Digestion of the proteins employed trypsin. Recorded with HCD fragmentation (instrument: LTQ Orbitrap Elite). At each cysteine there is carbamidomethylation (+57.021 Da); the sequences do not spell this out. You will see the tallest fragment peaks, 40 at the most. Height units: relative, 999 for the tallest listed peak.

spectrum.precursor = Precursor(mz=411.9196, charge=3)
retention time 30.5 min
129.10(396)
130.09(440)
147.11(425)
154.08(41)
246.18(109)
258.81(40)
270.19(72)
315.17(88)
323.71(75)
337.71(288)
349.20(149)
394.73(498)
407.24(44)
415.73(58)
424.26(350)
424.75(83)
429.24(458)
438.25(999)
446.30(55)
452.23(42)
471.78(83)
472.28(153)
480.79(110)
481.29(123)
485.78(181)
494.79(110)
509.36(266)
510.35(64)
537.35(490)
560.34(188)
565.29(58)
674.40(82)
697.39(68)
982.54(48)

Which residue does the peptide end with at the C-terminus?
The residue is lysine (K).

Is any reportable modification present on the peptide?
No, none to report.

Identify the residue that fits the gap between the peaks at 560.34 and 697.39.
Difference 137.05, in line with histidine (H) (residue mass 137.06).

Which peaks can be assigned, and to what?
438.25 [b(8)++]; 394.73 [b(7)++]; 537.35 [b(5)+]; 429.24 [b(8)-H2O++]; 130.09 [y(1)-NH3+]; 147.11 [y(1)+]; 129.10 [y(1)-H2O+]; 424.26 [b(4)+]; 337.71 [b(6)++]; 509.36 [a(5)+]; 560.34 [y(5)+]; 485.78 [b(9)-H2O++]; 349.20 [y(6)++]; 494.79 [b(9)++]; 246.18 [y(2)+]; 315.17 [NSL internal]; 674.40 [b(6)+]; 270.19 [b(2)+]; 697.39 [y(6)+]; 446.30 [y(4)+]; 407.24 [b(4)-NH3+]; 452.23 [LHNS internal]

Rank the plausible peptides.
1. RLPGLHNSLVK - very strong

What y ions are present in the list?
y1, y2, y4, y5 and y6.

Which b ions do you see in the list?
b2, b4, b5, b6, b7, b8 and b9.

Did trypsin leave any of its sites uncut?
1 skipped, after R1.